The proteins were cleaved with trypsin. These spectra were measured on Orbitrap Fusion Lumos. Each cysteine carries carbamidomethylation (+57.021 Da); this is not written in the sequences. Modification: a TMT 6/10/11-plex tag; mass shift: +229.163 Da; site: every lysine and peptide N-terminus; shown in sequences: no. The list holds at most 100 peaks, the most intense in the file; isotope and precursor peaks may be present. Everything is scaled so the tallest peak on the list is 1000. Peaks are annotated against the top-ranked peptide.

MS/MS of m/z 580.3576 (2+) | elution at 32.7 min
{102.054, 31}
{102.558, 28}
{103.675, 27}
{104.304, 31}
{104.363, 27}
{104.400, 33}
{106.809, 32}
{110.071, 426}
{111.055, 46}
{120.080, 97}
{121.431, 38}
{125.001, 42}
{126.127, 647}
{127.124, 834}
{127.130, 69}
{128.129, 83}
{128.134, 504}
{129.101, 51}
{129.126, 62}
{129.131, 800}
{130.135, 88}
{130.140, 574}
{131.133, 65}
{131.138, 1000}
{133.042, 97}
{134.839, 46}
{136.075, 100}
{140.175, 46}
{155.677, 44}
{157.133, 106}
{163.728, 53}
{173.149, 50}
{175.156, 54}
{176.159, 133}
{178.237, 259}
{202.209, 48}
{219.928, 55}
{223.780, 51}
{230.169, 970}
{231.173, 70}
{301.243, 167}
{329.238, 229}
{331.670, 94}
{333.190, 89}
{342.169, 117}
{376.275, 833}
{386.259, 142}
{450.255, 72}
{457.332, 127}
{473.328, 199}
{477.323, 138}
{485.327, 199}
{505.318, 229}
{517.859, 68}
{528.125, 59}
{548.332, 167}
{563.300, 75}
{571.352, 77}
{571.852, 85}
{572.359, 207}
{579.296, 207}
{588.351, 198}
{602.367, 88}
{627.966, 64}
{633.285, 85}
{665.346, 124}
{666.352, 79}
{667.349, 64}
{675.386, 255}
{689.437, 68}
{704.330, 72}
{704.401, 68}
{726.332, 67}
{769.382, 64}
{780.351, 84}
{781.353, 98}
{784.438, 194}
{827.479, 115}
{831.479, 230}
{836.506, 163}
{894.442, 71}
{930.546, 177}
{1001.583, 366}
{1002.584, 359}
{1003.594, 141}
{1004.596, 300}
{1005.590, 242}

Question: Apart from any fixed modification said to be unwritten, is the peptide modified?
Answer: No, nothing to report.

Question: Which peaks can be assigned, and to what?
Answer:
ion	m/z
y1	376.275
y3	588.351
y4	675.386
y6	831.479
b1	329.238
b2	386.259
b3	485.327
b4	572.359
b6	784.438
a1	301.243
a3	457.332
precursor-H2O 2+	571.352
cleaved tag	230.169
reporter ion	126.127
reporter ion	127.124
reporter ion	127.130
reporter ion	128.129
reporter ion	128.134
reporter ion	129.126
reporter ion	129.131
reporter ion	130.135
reporter ion	130.140
reporter ion	131.133
reporter ion	131.138
cleaved tag isotope	231.173
precursor-H2O 2+ isotope	571.852

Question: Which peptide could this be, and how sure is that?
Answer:
#1 VGVSPDK 95%

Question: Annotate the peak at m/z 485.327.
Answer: For m/z 485.327, the assignment is b3: the first 3 residues (VGV), charge 1+.